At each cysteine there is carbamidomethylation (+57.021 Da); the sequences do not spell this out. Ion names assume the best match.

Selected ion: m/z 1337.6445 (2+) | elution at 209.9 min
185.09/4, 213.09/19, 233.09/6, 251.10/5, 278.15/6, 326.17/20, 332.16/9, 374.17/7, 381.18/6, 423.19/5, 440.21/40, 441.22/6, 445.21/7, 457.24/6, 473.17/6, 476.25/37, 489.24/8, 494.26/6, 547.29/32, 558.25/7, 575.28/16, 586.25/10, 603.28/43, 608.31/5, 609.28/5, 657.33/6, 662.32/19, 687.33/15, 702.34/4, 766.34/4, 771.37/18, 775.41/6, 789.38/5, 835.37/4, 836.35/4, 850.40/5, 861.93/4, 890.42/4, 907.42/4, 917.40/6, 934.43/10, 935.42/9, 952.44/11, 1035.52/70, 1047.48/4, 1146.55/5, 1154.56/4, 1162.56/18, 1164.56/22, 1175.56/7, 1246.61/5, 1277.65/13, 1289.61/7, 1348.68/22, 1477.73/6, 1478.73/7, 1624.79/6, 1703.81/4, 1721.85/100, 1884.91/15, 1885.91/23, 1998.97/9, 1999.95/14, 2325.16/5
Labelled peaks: y17 1884.91, y21 2325.16, b6 662.32, b13 1478.73, b16++ 935.42, y17-NH3++ 934.43, y21-NH3++ 1154.56, b11-H2O 1246.61, b21-H2O++ 1162.56, y17 iso1 1885.91
Peptide matches:
#1 M[Oxidation]SDKLAQVN[Deamidated]FLTLCACGTSLNASR (prob. 15%)
#2 M[Oxidation]SDKLAQVNFLTLCACGTSLNASR picked at isotope +1 (prob. 10%)
Either deamidation, or the instrument picked a heavier isotope.
Observed mass: 2673.274 Da

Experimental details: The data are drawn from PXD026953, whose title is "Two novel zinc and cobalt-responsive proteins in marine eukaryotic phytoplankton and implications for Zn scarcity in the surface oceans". Sample details: organism: Thalassiosira pseudonana; strain: CCMP1335; material: whole cells; treatment: zinc added (no cobalt); time: log phase; medium: EDTA-buffered trace metal seawater medium. Proteins were digested with trypsin. The mass spectrometer was Q Exactive.